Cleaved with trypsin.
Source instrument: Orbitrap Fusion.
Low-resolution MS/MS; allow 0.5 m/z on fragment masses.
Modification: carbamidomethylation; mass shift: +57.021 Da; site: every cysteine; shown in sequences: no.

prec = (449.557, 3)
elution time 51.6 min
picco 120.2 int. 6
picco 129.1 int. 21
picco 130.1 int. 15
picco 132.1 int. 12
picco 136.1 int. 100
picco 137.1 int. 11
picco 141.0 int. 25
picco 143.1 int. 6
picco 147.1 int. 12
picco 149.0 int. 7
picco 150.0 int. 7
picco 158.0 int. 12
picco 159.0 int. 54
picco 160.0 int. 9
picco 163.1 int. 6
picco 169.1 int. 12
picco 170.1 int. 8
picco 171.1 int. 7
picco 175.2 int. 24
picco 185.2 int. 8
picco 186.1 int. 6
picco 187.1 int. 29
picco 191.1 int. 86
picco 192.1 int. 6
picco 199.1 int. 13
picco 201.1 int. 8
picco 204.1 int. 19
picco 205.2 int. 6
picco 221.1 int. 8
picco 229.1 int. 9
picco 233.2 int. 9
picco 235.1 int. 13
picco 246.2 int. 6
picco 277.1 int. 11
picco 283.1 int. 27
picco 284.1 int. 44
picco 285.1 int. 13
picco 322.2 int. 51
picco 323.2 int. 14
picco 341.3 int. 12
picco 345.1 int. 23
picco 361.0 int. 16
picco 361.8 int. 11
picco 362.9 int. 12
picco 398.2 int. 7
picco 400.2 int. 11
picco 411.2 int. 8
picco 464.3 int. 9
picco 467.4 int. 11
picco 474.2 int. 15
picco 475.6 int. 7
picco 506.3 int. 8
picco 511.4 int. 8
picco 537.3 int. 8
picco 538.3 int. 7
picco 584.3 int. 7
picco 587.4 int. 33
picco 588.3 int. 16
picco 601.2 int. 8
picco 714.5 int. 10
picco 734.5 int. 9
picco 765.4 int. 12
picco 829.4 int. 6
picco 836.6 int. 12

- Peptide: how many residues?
  It has 11 residues.

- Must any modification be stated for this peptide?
  Yes; oxidation on M8.

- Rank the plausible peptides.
  YWPADLHM(ox)IGK (firm)

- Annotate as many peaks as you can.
  147.1  y1
204.1  y2
464.3  y4
601.2  y5
714.5  y6
829.4  y7
129.1  y1-H2O
187.1  y2-NH3
322.2  a2
136.1  imm. Y
159.0  imm. W

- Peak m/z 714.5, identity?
  It is y6 at m/z 714.5: the last 6 residues (LHMIGK), charge 1+.

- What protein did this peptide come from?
  Methionine--tRNA ligase (metG, I7FSA8), residues 254 to 264.